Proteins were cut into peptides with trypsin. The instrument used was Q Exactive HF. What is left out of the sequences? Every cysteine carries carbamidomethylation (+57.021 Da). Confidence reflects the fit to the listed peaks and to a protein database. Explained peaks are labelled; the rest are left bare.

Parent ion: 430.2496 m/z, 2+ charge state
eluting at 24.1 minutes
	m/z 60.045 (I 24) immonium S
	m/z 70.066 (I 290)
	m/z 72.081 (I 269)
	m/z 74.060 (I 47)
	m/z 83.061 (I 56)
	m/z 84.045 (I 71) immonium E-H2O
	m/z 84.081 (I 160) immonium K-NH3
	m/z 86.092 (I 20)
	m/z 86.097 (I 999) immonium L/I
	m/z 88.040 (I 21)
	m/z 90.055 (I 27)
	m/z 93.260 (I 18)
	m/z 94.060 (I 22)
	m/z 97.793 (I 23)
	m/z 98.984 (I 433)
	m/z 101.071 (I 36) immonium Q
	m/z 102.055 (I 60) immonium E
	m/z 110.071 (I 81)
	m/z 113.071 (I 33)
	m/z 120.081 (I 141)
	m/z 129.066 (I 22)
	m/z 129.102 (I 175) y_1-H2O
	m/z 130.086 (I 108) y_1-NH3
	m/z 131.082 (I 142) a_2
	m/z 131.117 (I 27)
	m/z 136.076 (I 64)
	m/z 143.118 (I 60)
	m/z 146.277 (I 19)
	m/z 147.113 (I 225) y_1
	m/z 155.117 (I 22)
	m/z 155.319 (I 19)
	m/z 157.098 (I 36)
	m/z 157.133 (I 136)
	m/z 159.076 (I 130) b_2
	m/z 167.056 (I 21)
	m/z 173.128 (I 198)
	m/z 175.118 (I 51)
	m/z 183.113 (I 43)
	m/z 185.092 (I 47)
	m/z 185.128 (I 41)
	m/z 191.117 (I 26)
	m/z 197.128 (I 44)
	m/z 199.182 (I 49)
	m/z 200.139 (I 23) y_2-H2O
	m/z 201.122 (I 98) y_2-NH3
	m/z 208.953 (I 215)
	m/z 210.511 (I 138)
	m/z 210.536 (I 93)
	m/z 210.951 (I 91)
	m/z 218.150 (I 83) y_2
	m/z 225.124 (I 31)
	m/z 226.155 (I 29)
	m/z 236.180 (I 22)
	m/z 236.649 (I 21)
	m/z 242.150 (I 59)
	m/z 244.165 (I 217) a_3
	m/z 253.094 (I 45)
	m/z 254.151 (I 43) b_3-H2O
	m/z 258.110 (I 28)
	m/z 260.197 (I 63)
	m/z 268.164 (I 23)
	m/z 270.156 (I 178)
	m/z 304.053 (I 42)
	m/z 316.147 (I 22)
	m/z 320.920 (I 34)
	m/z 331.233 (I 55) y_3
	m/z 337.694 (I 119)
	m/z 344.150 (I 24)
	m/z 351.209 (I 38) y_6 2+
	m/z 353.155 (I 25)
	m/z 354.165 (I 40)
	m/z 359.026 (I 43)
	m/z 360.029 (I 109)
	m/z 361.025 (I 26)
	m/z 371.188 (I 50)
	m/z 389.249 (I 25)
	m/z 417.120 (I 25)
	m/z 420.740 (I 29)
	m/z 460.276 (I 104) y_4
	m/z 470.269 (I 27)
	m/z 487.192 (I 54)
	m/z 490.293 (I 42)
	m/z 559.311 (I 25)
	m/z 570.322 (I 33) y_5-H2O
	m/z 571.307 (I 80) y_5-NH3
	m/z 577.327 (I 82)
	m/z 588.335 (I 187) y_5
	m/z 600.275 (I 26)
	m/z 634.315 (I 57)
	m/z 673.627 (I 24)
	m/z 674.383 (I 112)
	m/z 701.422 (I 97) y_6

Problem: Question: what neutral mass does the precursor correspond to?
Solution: The neutral mass is 858.485 Da, from (m/z − 1.00728) × 2.

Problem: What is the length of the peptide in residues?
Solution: Number of residues: 8.

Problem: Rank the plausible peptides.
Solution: ASLQELAK
Match probability: 99%

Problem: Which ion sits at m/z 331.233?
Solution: At m/z 331.233: y_3, corresponding to the last 3 residues (LAK), charge 1+.